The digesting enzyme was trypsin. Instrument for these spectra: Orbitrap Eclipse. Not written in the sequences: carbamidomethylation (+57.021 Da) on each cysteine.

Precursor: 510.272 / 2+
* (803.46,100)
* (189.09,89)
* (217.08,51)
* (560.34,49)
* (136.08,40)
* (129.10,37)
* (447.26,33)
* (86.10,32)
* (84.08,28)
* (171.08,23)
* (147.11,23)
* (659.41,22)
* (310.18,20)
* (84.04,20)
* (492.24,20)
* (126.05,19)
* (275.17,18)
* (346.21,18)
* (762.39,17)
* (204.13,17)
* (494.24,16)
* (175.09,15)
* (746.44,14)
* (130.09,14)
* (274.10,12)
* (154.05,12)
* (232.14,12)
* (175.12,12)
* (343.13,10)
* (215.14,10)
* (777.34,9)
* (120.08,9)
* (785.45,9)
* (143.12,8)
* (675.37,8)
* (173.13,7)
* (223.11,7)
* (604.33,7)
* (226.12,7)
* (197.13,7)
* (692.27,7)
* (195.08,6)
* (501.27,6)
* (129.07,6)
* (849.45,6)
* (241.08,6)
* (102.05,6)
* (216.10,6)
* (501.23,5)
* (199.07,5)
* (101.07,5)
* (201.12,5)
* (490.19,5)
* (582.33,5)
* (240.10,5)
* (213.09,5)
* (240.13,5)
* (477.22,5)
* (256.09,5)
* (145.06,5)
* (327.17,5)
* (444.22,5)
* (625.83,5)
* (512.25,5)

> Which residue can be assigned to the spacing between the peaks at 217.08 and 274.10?
gap=57.02; residue=glycine (G); residue mass=57.02

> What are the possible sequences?
SEGSVLTAAGK
Match confidence: 99%

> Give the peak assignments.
{"immonium E-18": 84.04, "immonium K-17": 84.08, "immonium L/I": 86.10, "int(AG-28)": 101.07, "immonium E": 102.05, "int(AG)": 129.07, "y_1-18": 129.10, "y_1-17": 130.09, "int(GS)": 145.06, "y_1": 147.11, "a_2": 189.09, "int(LT-18)": 197.13, "b_2-18": 199.07, "y_2": 204.13, "int(LT)": 215.14, "b_2": 217.08, "b_3-18": 256.09, "b_3": 274.10, "y_3": 275.17, "b_4-18": 343.13, "y_4": 346.21, "y_5": 447.26, "parent-18^2": 501.27, "y_6": 560.34, "y_7": 659.41, "y_8": 746.44, "y_9-18": 785.45, "y_9": 803.46}

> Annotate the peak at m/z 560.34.
m/z 560.34 represents y_6, namely the last 6 residues (LTAAGK), charge 1+.

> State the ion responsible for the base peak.
m/z 803.46 is assigned as y_9, that is, the last 9 residues (GSVLTAAGK), charge 1+.

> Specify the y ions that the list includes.
y1, y2, y3, y4, y5, y6, y7, y8 and y9.